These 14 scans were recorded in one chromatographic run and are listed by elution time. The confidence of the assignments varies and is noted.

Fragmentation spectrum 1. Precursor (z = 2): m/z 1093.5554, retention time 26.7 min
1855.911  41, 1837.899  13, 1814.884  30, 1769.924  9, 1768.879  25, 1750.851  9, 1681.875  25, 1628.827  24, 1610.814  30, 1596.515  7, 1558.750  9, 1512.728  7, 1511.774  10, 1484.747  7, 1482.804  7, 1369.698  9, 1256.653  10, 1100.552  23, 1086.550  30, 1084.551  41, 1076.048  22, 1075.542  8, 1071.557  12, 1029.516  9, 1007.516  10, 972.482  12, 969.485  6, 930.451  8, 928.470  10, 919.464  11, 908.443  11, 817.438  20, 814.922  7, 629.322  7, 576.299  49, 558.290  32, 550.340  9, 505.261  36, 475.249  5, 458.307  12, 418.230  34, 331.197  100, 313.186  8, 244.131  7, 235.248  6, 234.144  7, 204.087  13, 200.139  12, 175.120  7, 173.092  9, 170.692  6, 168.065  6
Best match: TAAKGEATAERPGEAAVASSPSK - 0.99
Calculated mass: 2185.0975 Da | Stretches of unproven order: T1-A2, G5-E6, T8-E10, P12-E14, A15-V17, S22-K23
Fragment assignments:
ion	m/z
y2+	234.144
y3+	331.197
y4+	418.230
y5+	505.261
y6+	576.299
y9+	817.438
y12+	1100.552
y13+	1256.653
y17+	1628.827
y17++	814.922
y19+	1814.884
y21++	1007.516
b2+	173.092
b3+	244.131
b6+	558.290
b7+	629.322
b10+	930.451
b11+	1086.550
b17+	1610.814
b18+	1681.875
b19+	1768.879
b20+	1855.911
b20++	928.470
y3-H2O+	313.186
b19-H2O+	1750.851
b20-H2O+	1837.899
b20-H2O++	919.464
precursor-H2O++	1084.551
int(AK)	200.139

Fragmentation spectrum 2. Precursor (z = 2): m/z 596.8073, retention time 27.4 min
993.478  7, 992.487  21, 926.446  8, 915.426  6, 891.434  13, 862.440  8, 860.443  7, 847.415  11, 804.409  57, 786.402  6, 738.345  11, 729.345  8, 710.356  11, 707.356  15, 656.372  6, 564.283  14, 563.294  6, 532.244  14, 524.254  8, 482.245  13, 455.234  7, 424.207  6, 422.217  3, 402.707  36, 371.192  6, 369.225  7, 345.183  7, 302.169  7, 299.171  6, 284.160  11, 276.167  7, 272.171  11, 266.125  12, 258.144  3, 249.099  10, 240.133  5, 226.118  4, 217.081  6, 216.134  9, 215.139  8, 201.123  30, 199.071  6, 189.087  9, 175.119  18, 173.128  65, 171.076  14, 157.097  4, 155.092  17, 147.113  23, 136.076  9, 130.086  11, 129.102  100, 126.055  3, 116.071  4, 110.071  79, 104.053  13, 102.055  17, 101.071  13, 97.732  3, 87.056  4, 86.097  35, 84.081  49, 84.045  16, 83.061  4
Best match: SITSPPSTSSTK - 0.99
Calculated mass: 1191.5983 Da | Stretches of unproven order: S1-I2, P6-T11
Fragment assignments:
ion	m/z
y1+	147.113
y7+	707.356
y8+	804.409
y8++	402.707
y9+	891.434
y10+	992.487
b2+	201.123
b3+	302.169
y1-H2O+	129.102
y1-NH3+	130.086
y8-H2O+	786.402
b3-H2O+	284.160
b4-H2O+	371.192
a2+	173.128
imm K-NH3	84.081
imm L/I	86.097

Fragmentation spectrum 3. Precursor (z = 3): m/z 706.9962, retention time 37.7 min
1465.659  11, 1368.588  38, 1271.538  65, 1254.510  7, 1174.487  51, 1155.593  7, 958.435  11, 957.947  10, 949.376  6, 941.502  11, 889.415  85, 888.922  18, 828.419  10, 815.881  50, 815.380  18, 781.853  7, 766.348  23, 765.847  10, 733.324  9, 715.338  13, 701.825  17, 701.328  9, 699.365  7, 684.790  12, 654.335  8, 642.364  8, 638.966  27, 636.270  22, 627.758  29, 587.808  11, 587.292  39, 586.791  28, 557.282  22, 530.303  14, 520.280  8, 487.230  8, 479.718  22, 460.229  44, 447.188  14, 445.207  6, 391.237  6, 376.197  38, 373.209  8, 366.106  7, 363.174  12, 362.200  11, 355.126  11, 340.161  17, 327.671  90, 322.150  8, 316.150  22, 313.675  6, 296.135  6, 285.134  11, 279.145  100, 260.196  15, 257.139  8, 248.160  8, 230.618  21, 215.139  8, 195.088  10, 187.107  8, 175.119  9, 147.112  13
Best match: GHPAPPPPPPPQEEEEEER - 0.99
Calculated mass: 2117.9654 Da | Stretches of unproven order: G1-H2, P3-A4, P11-Q12
Fragment assignments:
ion	m/z
y1+	175.119
y7+	949.376
y9+	1174.487
y10+	1271.538
y10++	636.270
y11+	1368.588
y11++	684.790
y12+	1465.659
y12++	733.324
y13++	781.853
b2+	195.088
b4+	363.174
b5+	460.229
b5++	230.618
b6+	557.282
b6++	279.145
b7+	654.335
b7++	327.671
b8++	376.197
y10-NH3+	1254.510
y10-NH3++	627.758
precursor-NH3+++	701.328

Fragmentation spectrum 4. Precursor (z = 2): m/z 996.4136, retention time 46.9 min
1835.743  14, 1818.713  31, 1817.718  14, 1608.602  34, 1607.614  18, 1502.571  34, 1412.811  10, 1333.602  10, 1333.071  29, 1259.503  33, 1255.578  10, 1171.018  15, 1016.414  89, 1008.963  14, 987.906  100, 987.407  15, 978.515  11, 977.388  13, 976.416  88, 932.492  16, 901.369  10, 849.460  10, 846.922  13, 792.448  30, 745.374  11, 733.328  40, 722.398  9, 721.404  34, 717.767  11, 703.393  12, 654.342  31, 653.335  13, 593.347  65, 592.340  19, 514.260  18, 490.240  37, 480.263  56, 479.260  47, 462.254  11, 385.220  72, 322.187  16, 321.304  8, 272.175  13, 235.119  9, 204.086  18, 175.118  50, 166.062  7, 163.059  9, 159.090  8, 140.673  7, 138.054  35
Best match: RLDEEEEDNEGGEWER - 0.90
Calculated mass: 1990.8141 Da | Stretches of unproven order: L2-D3, E5-D8, N9-E10, G11-E13, W14-E15
Fragment assignments:
ion	m/z
y1+	175.118
y3+	490.240
y6+	733.328
y8+	976.416
y13+	1607.614
y15+	1835.743
b3+	385.220
b4+	514.260
b8+	1016.414
b10+	1259.503
b13+	1502.571
b15+	1817.718
y15-NH3+	1818.713
precursor-H2O++	987.407
precursor-NH3++	987.906
imm W	159.090

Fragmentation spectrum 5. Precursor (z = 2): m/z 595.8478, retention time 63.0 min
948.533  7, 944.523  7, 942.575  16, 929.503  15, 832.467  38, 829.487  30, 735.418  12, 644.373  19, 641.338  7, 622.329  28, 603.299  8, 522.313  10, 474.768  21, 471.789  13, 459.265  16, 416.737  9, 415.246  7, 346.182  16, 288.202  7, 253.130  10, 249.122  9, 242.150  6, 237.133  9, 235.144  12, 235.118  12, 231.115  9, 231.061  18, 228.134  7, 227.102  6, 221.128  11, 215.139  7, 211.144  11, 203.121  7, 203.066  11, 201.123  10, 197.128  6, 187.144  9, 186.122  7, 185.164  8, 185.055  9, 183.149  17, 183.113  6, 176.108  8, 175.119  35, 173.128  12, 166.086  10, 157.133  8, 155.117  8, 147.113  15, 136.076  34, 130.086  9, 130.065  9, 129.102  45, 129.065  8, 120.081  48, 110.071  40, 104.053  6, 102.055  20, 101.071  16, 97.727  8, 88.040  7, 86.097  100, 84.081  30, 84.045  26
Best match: FTLGKQEVIR - 0.99
Calculated mass: 1189.6819 Da | Stretches of unproven order: G4-K5, Q6-V8
Fragment assignments:
ion	m/z
y1+	175.119
y2+	288.202
y5+	644.373
y7+	829.487
y7++	415.246
y8+	942.575
y8++	471.789
y9++	522.313
b2+	249.122
b2-H2O+	231.115
a2+	221.128
imm E-H2O	84.045
imm K-NH3	84.081
imm L/I	86.097
imm Q	101.071
imm E	102.055
imm F	120.081
Probable co-eluting peptide: DDEPLYIGNR, 2+, precursor 596.29. Ions: b2+ 231.061, y3+ 346.182, y4+ 459.265, y5+ 622.329, y6+ 735.418, y7+ 832.467

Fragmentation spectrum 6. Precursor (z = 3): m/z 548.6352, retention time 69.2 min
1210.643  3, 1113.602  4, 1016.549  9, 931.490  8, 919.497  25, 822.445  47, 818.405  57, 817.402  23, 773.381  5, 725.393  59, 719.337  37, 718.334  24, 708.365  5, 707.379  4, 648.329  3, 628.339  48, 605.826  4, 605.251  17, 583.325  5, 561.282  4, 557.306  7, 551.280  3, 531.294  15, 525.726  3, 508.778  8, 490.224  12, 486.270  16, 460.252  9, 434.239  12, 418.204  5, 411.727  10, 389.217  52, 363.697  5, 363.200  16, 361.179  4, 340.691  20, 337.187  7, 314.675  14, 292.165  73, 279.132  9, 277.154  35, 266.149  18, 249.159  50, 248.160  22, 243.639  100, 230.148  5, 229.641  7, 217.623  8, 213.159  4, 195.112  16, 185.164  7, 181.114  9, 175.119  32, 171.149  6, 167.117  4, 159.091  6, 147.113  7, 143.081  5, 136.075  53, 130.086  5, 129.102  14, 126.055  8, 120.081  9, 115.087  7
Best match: AAPPPPPPPPPPLGADR - 0.99
Calculated mass: 1642.8831 Da | Stretches of unproven order: A15-D16
Fragment assignments:
ion	m/z
y1+	175.119
y3+	361.179
y4+	418.204
y5++	266.149
y6++	314.675
y7++	363.200
y8++	411.727
y9++	460.252
y10++	508.778
y11++	557.306
y12+	1210.643
y12++	605.826
b2+	143.081
b4+	337.187
b5+	434.239
b6+	531.294
b7+	628.339
b8+	725.393
b9+	822.445
b10+	919.497
b11+	1016.549
b12+	1113.602
y7-NH3+	708.365
b8-H2O+	707.379
a2+	115.087
int(PPP)	292.165
int(PPPP)	389.217
int(PPPPP)	486.270
int(PPLGAD)	551.280
int(PPPPPP)	583.325

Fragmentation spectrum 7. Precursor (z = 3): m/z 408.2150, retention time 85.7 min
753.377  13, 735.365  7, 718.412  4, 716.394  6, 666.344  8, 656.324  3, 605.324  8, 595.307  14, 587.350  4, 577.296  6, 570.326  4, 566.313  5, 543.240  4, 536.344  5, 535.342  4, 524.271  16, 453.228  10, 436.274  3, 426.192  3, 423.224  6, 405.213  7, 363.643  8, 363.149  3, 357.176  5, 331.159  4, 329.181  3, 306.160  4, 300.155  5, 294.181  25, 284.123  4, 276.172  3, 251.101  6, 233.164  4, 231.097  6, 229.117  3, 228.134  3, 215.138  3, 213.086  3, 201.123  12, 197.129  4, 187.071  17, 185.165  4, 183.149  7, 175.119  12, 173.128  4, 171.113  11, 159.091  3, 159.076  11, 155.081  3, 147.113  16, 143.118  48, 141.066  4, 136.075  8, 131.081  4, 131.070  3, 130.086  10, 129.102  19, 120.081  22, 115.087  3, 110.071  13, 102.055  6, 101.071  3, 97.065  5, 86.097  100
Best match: GLGEISAATEFK - 0.99
Calculated mass: 1221.6241 Da | Stretches of unproven order: G1-L2
Fragment assignments:
ion	m/z
y1+	147.113
y2+	294.181
y3+	423.224
y4+	524.271
y5+	595.307
y6+	666.344
y7+	753.377
b2+	171.113
b3+	228.134
b4+	357.176
y1-H2O+	129.102
y1-NH3+	130.086
y2-H2O+	276.172
y3-H2O+	405.213
y5-H2O+	577.296
y7-H2O+	735.365
a2+	143.118
a4+	329.181
int(SA-CO)	131.081
int(SA-H2O)	141.066
int(SA)	159.076
int(IS-CO)	173.128
int(GE)	187.071
int(IS)	201.123
int(TE-H2O)	213.086
int(TE)	231.097
int(LGE)	300.155
int(SAAT)	331.159
imm L/I	86.097
imm E	102.055
imm F	120.081

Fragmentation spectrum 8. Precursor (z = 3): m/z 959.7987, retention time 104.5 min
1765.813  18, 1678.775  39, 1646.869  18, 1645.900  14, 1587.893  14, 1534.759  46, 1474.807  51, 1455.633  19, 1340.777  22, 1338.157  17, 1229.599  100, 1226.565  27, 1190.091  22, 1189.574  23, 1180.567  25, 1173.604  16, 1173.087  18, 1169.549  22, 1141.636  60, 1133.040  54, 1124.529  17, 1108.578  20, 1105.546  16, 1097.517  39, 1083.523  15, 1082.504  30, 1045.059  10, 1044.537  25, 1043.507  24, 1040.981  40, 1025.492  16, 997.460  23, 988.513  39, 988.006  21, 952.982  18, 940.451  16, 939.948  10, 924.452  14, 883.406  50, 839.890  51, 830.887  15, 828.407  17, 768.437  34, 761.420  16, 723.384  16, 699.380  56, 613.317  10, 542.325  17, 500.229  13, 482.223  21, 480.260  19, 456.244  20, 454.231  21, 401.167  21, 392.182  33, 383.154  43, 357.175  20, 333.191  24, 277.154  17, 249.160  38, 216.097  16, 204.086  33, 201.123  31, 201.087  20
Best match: EVGDVIALSDISPSGAADHSQEPSPVGSR - 0.90
Calculated mass: 2876.3788 Da | Stretches of unproven order: E1-D4, P13-D18, S20-Q21, P23-R29
Fragment assignments:
ion	m/z
y7+	699.380
y8+	828.407
y10+	1043.507
y11+	1180.567
y17+	1678.775
y17++	839.890
y18+	1765.813
y18++	883.406
y19++	939.948
y20++	997.460
y21++	1040.981
y22++	1097.517
y23++	1133.040
y24++	1189.574
b4+	401.167
b5+	500.229
b6+	613.317
b21++	1025.492
y17-H2O++	830.887
y23-NH3++	1124.529
b4-H2O+	383.154
b5-H2O+	482.223
a2+	201.123
int(SGA)	216.097
y19++ M+1	940.451

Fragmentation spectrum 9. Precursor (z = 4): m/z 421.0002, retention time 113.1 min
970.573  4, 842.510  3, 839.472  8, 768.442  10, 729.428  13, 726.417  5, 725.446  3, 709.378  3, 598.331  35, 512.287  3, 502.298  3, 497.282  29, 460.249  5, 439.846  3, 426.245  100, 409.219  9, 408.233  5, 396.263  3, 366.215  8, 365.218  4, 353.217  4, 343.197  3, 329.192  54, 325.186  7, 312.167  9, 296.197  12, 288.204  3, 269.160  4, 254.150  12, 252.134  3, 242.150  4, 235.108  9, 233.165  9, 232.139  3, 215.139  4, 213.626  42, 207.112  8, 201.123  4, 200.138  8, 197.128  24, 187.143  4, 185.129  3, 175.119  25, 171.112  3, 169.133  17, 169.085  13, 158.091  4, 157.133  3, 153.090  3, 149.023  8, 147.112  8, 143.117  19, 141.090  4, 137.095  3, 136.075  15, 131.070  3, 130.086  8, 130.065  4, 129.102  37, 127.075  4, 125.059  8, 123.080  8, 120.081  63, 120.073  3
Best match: AKPVVSFIAGITAPPGR - 0.99
Calculated mass: 1679.9723 Da | Stretches of unproven order: A1-K2, P3-V4, V5-F7
Fragment assignments:
ion	m/z
y1+	175.119
y2+	232.139
y3+	329.192
y4+	426.245
y4++	213.626
y5+	497.282
y6+	598.331
y8+	768.442
y9+	839.472
b2+	200.138
b4+	396.263
b7+	729.428
b7++	365.218
b8+	842.510
b10+	970.573
y1-NH3+	158.091
y3-NH3+	312.167
y4-H2O+	408.233
y4-NH3+	409.219
int(GI-CO)	143.117
int(IA-CO)	157.133
int(PV-CO)	169.133
int(GI)	171.112
int(IA)	185.129
int(IT-CO)	187.143
int(PV)	197.128
int(SF-CO)	207.112
int(IT)	215.139
int(SF)	235.108
int(IAG)	242.150
int(PPG)	252.134
int(PVV)	296.197
int(AGIT)	343.197
imm F	120.081

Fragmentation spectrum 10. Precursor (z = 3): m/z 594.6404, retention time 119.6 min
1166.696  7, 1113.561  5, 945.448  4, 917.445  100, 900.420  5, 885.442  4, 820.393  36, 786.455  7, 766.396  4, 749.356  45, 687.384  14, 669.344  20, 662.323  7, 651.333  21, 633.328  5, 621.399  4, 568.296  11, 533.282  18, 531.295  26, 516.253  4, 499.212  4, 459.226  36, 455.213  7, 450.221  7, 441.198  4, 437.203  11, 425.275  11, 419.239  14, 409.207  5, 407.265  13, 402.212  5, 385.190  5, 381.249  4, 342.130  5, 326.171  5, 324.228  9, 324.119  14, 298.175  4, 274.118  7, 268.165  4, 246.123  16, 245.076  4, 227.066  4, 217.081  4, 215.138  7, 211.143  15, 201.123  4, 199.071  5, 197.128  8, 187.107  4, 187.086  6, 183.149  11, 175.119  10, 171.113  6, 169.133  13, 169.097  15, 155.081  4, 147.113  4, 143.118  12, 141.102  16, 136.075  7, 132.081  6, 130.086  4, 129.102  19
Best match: EDPLLTPVPASENPFR - 0.99
Calculated mass: 1780.8996 Da | Stretches of unproven order: E1-D2, P14-F15
Fragment assignments:
ion	m/z
y1+	175.119
y3+	419.239
y4+	533.282
y5+	662.323
y6+	749.356
y7+	820.393
y8+	917.445
y8++	459.226
y10+	1113.561
b2+	245.076
b3+	342.130
b4+	455.213
b5+	568.296
b6+	669.344
b7+	766.396
y3-NH3+	402.212
y4-NH3+	516.253
y8-NH3+	900.420
y8-H2O++	450.221
b2-H2O+	227.066
b3-H2O+	324.119
b4-H2O+	437.203
b6-H2O+	651.333
a2+	217.081
int(PA-CO)	141.102
int(PA)	169.097
int(PV-CO)	169.133
int(PL-CO)	183.149
int(PV)	197.128
int(PL)	211.143
int(LT)	215.138
int(VPA)	268.165
int(TPV)	298.175
int(PLL)	324.228
int(DPL)	326.171
int(PLLT)	425.275
int(PASEN)	499.212
int(PLLTPV)	621.399

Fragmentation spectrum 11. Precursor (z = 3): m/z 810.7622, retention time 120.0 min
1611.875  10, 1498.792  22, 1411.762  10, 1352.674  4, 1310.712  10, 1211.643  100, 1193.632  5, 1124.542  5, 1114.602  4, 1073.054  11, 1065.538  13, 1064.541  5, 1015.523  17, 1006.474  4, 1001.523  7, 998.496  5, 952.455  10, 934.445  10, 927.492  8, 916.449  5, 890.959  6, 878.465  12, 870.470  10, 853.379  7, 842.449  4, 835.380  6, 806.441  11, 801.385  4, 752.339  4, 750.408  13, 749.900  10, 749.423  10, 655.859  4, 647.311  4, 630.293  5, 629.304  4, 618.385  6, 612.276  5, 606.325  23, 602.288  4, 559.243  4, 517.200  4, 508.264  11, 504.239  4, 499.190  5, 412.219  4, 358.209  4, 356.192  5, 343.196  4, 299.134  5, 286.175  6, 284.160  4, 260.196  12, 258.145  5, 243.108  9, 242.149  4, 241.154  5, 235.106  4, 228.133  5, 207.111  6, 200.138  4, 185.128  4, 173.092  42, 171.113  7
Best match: TAIGSFNGALSTVPVHEMGTTVIK - 0.99
Calculated mass: 2429.2624 Da | Stretches of unproven order: T1-A2, S5-F6, G8-A9, P14-V15, G19-V22, I23-K24
Fragment assignments:
ion	m/z
y2+	260.196
y6+	618.385
y7+	749.423
y8+	878.465
y9+	1015.523
y9++	508.264
y11+	1211.643
y11++	606.325
y12+	1310.712
y12++	655.859
y13+	1411.762
y14+	1498.792
y14++	749.900
y15+	1611.875
y15++	806.441
y17++	870.470
y18++	927.492
y21++	1073.054
b2+	173.092
b3+	286.175
b4+	343.196
y9-NH3+	998.496
y11-H2O+	1193.632
y21-NH3++	1064.541
b5-H2O+	412.219
b9-H2O+	801.385
int(IG)	171.113
int(AI)	185.128
int(SF-CO)	207.111
int(SF)	235.106
int(AIG)	242.149
int(NGA)	243.108
int(IGS)	258.145
int(NGAL)	356.192
y14++ M+1	750.408

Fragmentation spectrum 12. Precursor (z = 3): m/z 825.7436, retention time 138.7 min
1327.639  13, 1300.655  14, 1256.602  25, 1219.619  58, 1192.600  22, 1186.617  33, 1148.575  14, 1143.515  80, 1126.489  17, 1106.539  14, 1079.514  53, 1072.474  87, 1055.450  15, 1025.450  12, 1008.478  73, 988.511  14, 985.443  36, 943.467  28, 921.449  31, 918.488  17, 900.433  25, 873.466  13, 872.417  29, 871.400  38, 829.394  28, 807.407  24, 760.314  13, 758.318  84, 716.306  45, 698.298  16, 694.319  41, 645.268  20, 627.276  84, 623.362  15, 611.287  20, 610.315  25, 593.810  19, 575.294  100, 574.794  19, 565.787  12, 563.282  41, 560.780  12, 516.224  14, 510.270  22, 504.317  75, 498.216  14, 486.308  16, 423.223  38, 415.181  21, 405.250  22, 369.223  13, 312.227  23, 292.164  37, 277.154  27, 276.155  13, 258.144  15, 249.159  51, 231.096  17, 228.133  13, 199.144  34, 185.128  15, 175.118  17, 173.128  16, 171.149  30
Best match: IYKVPSTETEALASNLMGM[+15.9949]FEK - 0.75; alternatively IYKVPSTETEALASNLM[+15.9949]GMFEK - 0.25
Fragment assignments for the first candidate:
ion	m/z
y2+	276.155
y3+	423.223
y5+	627.276
y6+	758.318
y7+	871.400
y8+	985.443
y9+	1072.474
y10+	1143.515
y11+	1256.602
y12+	1327.639
b2+	277.154
b3+	405.250
b4+	504.317
b8+	918.488
b9++	510.270
b10+	1148.575
b10++	574.794
b11+	1219.619
b11++	610.315
y2-H2O+	258.144
y5-CH4SO+	563.282
y6-CH4SO+	694.319
y7-CH4SO+	807.407
y8-CH4SO+	921.449
y9-CH4SO+	1008.478
y9-NH3+	1055.450
y10-CH4SO+	1079.514
y10-NH3+	1126.489
y11-CH4SO+	1192.600
b4-H2O+	486.308
b10-H2O++	565.787
a2+	249.159
int(AL)	185.128
int(NL)	228.133
int(TE)	231.096
int(YK)	292.164
int(PSTE)	415.181
int(PSTETE)	645.268

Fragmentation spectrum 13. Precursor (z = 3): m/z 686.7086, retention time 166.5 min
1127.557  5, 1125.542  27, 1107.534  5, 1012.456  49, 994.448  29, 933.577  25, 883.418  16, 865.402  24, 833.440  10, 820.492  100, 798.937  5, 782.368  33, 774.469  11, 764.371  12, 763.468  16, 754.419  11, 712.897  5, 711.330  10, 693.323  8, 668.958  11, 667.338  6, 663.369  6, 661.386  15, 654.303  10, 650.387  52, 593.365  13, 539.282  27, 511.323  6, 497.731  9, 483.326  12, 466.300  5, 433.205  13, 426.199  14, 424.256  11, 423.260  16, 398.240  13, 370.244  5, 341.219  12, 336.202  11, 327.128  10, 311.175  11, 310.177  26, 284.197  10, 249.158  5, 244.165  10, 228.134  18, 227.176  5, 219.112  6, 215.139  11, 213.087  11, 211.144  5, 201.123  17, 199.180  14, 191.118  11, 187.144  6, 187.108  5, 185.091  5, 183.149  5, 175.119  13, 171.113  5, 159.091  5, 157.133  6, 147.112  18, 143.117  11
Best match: DPGGVLDGATELLGLGGLLYK - 0.95
Calculated mass: 2057.1045 Da | Stretches of unproven order: D1-P2, G17-L18
Fragment assignments:
ion	m/z
y1+	147.112
y2+	310.177
y3+	423.260
y5+	593.365
y6+	650.387
y7+	763.468
y8+	820.492
y9+	933.577
b2+	213.087
b4+	327.128
b5+	426.199
b6+	539.282
b7+	654.303
b8+	711.330
b9+	782.368
b10+	883.418
b11+	1012.456
b12+	1125.542
b8-H2O+	693.323
b10-H2O+	865.402
b11-H2O+	994.448
b12-H2O+	1107.534
a2+	185.091
int(LG-CO)	143.117
int(LG)	171.113
int(LL-CO)	199.180
int(LL)	227.176
int(GLG)	228.134
int(LLG)	284.197
int(LGLG)	341.219
int(PGGVL)	424.256

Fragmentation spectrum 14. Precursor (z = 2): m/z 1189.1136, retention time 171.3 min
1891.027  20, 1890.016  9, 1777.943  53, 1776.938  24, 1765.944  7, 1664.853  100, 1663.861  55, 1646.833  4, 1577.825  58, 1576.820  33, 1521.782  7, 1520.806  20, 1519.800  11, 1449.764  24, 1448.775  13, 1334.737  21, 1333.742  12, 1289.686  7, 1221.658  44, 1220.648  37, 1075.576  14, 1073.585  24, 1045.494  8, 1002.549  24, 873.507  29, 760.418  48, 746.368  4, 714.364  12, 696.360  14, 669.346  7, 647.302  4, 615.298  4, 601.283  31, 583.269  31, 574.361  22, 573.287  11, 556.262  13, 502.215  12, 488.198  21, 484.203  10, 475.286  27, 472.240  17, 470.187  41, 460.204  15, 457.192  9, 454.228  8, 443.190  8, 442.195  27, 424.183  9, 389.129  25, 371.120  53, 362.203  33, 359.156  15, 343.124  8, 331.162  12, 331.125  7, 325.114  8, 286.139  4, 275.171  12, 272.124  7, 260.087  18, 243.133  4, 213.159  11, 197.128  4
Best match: ESGDVLLSGADIFAELGEVISGAK - 0.90
Calculated mass: 2376.2060 Da | Stretches of unproven order: E1-D4, G17-E18, G22-K24
Fragment assignments:
ion	m/z
y3+	275.171
y4+	362.203
y5+	475.286
y6+	574.361
y8+	760.418
y9+	873.507
y10+	1002.549
y11+	1073.585
y12+	1220.648
y13+	1333.742
y14+	1448.775
y15+	1519.800
y16+	1576.820
y17+	1663.861
y18+	1776.938
y19+	1890.016
b4+	389.129
b5+	488.198
b6+	601.283
b7+	714.364
y17-NH3+	1646.833
b4-H2O+	371.120
b5-H2O+	470.187
b6-H2O+	583.269
b7-H2O+	696.360
a5+	460.204
a6+	573.287
int(VL)	213.159
int(EL)	243.133
int(SGD)	260.087
int(GDV)	272.124
int(GEV)	286.139
int(SGAD)	331.125
int(SGDV)	359.156
y12+ M+1	1221.658
y15+ M+1	1520.806
y16+ M+1	1577.825
y17+ M+1	1664.853

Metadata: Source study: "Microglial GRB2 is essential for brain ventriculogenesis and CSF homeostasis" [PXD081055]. Organism(s): Mus musculus. The study asks how loss of the adaptor protein GRB2 in microglia affects brain development and cerebrospinal fluid homeostasis. Whole brains from control (Grb2 fl/fl) mice and hydrocephalic mice with microglia-specific Grb2 deletion (Cx3cr1-Cre Grb2 fl/fl) were compared by label-free proteomics. Sample conditions: material: whole brain; genotype: microglia-specific Grb2 knockout (Cx3cr1-Cre Grb2 fl/fl); health: hydrocephalus. Protein cleavage by trypsin. Fragmentation by HCD; spectra measured on Q Exactive Plus.